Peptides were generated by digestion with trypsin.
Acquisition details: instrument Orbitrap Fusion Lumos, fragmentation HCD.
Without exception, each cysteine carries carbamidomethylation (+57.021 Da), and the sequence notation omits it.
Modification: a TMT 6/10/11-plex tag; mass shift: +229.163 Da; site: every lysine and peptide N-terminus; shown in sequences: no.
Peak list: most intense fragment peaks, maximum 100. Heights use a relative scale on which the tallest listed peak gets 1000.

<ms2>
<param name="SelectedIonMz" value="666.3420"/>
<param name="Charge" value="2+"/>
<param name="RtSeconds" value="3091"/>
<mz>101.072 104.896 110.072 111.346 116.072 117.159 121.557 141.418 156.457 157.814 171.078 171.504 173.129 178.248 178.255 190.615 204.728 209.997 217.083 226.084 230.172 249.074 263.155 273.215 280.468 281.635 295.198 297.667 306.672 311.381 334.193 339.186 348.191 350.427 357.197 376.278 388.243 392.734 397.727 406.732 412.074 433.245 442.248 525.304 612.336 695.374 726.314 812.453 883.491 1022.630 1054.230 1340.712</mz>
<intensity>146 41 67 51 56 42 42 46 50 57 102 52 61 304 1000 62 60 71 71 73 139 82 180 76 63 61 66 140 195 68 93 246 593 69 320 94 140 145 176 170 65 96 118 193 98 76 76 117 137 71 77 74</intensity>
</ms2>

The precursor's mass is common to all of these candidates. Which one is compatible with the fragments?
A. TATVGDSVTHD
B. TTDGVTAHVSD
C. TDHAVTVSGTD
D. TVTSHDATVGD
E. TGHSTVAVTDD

TGHSTVAVTDD, option E. b and y ions that find a matching peak: 0 for A, 0 for B, 0 for C, 0 for D and 9 for E.

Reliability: confident, 99%
Ions assigned: 348.191 [b5-H2O 2+], 357.197 [b5 2+], 525.304 [b3], 397.727 [b6-H2O 2+], 406.732 [b6 2+], 388.243 [b2], 230.172 [cleaved tag], 883.491 [b7], 442.248 [b7 2+], 812.453 [b6], 612.336 [b4], 433.245 [b7-H2O 2+], 249.074 [y2], 695.374 [b5-H2O], 110.072 [Imm-H]